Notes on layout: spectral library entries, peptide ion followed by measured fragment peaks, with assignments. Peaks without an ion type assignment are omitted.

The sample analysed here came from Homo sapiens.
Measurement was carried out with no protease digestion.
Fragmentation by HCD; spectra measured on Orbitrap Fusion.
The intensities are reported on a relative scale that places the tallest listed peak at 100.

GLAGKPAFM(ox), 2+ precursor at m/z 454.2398
143.118 , 100 (a2)
737.366 , 77 (y7)
86.096 , 61 (imm. L/I)
171.113 , 50 (b2)
481.212 , 31 (y4)
666.328 , 29 (y6)
84.081 , 18 (imm. K-NH3)
166.053 , 17 (y1)
169.097 , 15 (internal PA)
313.122 , 15 (y2)
369.186 , 13 (y7²⁺)
316.166 , 10 (internal PAF)
417.214 , 8 (y8-NH3²⁺)
242.150 , 8 (b3)
120.081 , 6 (imm. F)
673.366 , 6 (y7-CH4SO)
186.124 , 5 (internal GK)
742.426 , 5 (b8)
609.307 , 5 (y5)
249.123 , 5 (y2-CH4SO)
141.102 , 4 (internal PA-CO)
257.161 , 3 (internal AGK)
102.055 , 3 (y1-CH4SO)
384.159 , 2 (y3)
354.213 , 2 (internal AGKP)
Match confidence: 0.99